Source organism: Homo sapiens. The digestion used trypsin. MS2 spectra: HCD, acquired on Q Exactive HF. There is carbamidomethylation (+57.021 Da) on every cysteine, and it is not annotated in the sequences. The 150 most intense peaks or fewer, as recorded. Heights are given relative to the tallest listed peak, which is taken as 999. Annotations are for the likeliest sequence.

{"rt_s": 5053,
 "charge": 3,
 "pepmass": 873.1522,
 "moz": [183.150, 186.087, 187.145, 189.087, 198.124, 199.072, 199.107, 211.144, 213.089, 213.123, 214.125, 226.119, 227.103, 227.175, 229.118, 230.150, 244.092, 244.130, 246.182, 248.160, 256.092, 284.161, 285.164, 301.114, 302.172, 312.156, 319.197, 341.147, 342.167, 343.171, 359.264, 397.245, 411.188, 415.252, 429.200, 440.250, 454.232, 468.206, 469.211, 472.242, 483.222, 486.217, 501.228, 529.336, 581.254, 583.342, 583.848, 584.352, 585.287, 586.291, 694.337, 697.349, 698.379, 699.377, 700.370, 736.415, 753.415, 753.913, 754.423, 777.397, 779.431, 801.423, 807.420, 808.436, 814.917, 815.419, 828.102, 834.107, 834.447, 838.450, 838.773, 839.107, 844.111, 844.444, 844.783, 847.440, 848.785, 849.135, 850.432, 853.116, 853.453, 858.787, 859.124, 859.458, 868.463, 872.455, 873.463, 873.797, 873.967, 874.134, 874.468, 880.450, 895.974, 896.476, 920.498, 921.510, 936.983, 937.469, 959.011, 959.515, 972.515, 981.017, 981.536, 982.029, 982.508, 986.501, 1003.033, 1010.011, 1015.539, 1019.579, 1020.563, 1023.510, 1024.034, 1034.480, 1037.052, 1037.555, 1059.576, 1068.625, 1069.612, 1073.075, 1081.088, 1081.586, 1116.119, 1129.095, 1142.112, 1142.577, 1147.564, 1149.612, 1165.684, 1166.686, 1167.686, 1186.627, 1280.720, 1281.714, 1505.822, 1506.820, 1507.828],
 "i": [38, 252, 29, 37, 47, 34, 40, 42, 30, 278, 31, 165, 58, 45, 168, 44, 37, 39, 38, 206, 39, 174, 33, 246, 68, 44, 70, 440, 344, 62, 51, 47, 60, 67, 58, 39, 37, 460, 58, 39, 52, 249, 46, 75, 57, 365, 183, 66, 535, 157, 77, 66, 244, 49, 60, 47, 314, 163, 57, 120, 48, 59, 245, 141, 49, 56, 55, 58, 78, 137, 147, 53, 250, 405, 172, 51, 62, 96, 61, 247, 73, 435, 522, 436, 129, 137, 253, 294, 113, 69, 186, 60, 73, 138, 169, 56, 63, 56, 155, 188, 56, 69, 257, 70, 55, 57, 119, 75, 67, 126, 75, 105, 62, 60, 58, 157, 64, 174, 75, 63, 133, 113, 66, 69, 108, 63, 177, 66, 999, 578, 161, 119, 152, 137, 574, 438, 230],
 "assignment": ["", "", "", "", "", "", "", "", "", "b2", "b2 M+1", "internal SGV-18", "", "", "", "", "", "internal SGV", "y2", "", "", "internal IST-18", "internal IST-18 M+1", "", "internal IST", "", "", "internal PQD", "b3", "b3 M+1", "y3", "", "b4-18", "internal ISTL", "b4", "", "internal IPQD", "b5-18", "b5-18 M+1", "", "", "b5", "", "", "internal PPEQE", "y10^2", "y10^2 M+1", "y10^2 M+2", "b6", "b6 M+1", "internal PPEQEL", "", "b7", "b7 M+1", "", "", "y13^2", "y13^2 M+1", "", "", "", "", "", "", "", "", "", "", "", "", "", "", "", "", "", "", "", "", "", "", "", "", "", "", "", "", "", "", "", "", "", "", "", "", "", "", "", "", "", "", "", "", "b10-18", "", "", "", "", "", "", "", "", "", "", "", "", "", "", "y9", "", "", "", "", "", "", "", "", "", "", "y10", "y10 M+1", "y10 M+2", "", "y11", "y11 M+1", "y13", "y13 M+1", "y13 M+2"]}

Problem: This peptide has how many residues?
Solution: Residue count: 24.

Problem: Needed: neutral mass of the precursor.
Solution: A neutral mass of 2616.435 Da follows from (m/z − 1.00728) × 3.

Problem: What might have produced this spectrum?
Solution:
1. [Acetyl]-AVESGVISTLIPQDPPEQELILVK [confident]

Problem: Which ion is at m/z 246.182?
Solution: That peak, m/z 246.182, is y2: the last 2 residues (VK), charge 1+.

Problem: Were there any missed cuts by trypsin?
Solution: No missed cleavages.

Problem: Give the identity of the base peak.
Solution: That's y10 at m/z 1165.684, in other words the last 10 residues (PPEQELILVK), charge 1+.

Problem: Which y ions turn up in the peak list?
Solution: y2, y3, y9, y10, y11 and y13.